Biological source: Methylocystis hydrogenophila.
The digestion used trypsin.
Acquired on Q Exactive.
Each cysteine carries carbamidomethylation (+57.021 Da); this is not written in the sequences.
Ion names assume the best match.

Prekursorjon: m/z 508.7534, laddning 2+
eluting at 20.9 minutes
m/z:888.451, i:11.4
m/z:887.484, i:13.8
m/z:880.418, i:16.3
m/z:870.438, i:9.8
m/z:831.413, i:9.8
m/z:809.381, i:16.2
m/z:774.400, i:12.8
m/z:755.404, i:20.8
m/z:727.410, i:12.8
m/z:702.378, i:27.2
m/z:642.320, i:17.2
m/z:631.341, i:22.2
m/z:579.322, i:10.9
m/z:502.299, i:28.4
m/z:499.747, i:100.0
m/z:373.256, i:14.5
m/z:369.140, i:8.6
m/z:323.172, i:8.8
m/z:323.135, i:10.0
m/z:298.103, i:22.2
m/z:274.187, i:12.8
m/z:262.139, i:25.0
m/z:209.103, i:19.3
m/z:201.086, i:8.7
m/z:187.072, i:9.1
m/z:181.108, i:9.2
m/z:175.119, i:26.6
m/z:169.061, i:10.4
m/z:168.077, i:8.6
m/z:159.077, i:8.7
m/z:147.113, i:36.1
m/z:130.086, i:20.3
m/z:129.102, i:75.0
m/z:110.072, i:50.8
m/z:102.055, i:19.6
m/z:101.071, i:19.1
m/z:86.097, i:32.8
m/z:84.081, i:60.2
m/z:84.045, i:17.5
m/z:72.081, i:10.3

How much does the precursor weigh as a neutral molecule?
The neutral mass is 1015.492 Da, from (m/z − 1.00728) × 2.

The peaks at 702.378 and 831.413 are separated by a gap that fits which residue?
The step is 129.035; glutamate (E) has residue mass 129.043 and matches it.

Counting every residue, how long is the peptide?
Length: 9 residues.

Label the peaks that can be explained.
175.119 y1+
274.187 y2+
373.256 y3+
502.299 y4+
631.341 y5+
702.378 y6+
831.413 y7+
870.438 y8-H2O+
168.077 b2-H2O+
169.061 b2-NH3+
298.103 b3-NH3+
369.140 b4-NH3+
101.071 a1+
499.747 parent-H2O++
72.081 Imm-V
84.045 Imm-E-H2O
102.055 Imm-E

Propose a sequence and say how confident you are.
{"QGEAEEVVR": "99%"}

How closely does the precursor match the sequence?
Theoretical m/z 508.7540; mass error -1.2 ppm.